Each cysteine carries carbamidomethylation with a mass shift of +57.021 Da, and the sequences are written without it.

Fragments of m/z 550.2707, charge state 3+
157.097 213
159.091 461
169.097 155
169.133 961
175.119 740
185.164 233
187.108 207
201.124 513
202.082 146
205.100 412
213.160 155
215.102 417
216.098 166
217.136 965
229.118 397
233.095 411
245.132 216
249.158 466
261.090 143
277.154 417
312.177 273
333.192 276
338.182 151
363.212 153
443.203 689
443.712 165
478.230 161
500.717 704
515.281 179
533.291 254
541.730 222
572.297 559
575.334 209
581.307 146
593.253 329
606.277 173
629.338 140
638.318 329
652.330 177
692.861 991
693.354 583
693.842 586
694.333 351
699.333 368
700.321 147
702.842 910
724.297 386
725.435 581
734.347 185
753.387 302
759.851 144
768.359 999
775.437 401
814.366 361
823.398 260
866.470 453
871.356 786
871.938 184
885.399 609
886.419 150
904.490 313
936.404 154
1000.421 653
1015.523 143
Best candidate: IMEDQQESLNKWK
Assignment confidence: 0.99
Modifications: none
Molecular formula: C71H113N19O24S
Monoisotopic mass: 1647.7927 Da
Error: -1.4 ppm
Share of listed intensity explained: 28%
Protein match: Lupus La protein homolog (Ssb, G3GU92)
Order taken from the database: D4-Q6, S8-L9, N10-K11, W12-K13
What each peak is: 159.091 -> immonium W | 217.136 -> a2 | 245.132 -> b2 | 333.192 -> y2 | 572.297 -> y9-NH3(2+) | 575.334 -> y4 | 638.318 -> y10(2+) | 693.842 -> y11-H2O(2+) | 694.333 -> y11-NH3(2+) | 702.842 -> y11(2+) | 759.851 -> y12-NH3(2+) | 768.359 -> y12(2+) | 775.437 -> y6 | 904.490 -> y7 | 1015.523 -> y8-NH3

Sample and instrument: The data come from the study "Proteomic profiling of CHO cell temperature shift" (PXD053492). Taxon: Cricetulus griseus. Sample details: strain: CHO-K1 (monoclonal antibody producing); material: cells; medium: SFM-II; treatment: 37 °C (no shift). Peptides were generated by digestion with trypsin. Measured on Orbitrap Eclipse (HCD).